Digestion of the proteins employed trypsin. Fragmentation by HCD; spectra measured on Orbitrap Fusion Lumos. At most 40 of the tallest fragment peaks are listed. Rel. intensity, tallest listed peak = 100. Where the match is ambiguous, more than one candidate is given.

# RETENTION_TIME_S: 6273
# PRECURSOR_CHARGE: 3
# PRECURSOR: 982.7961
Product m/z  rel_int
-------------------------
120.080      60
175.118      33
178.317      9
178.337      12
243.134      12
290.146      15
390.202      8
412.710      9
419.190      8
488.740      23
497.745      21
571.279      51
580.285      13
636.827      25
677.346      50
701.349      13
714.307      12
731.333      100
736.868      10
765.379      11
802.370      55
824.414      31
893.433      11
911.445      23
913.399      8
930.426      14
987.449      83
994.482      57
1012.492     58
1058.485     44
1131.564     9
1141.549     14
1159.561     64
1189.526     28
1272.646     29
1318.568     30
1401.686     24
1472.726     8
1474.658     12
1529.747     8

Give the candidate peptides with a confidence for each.
[+229.1629]-FGQDFSTFLEAGVEMAGQAPSQEDR (0.99)

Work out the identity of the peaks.
120.080 → imm. F
175.118 → y1
243.134 → internal LE
290.146 → y2
390.202 → internal FLE
419.190 → y3
677.346 → b4
714.307 → y6-NH3
731.333 → y6
802.370 → y7
824.414 → b5
893.433 → b6-H2O
911.445 → b6
913.399 → y8-NH3
930.426 → y8
987.449 → y9
994.482 → b7-H2O
1012.492 → b7
1058.485 → y10
1131.564 → a8
1141.549 → b8-H2O
1159.561 → b8
1189.526 → y11
1272.646 → b9
1318.568 → y12
1401.686 → b10
1472.726 → b11
1474.658 → y14
1529.747 → b12